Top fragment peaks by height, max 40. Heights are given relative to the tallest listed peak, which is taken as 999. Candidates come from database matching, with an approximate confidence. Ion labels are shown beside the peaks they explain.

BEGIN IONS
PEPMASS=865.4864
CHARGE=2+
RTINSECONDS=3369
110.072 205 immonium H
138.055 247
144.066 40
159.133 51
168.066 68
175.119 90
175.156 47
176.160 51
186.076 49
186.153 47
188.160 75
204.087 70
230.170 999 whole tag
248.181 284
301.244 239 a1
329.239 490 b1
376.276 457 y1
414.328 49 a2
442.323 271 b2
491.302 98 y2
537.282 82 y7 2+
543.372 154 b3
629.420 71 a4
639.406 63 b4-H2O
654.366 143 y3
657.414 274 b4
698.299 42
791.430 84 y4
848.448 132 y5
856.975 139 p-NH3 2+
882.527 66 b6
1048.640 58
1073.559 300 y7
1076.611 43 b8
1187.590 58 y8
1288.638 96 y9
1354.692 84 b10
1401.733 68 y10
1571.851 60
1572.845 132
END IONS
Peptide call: (tmt)-VITNPQGHYDK(tmt) - confident
Mods: a TMT 6/10/11-plex tag on the N-terminus and a TMT 6/10/11-plex tag on K11
Formula: C72[13C]8H126N18[15N]2O22
Calculated mass: 1728.9565 Da
Matched intensity: 77%
Measured neutral mass: 1728.958 Da
Order taken from the database: P5-Q6

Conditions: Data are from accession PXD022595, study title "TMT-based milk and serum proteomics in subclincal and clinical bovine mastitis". The sample derives from Bos taurus. Conditions of this sample: material: serum. Protease for the digest: trypsin. The peptides were measured on Q Exactive.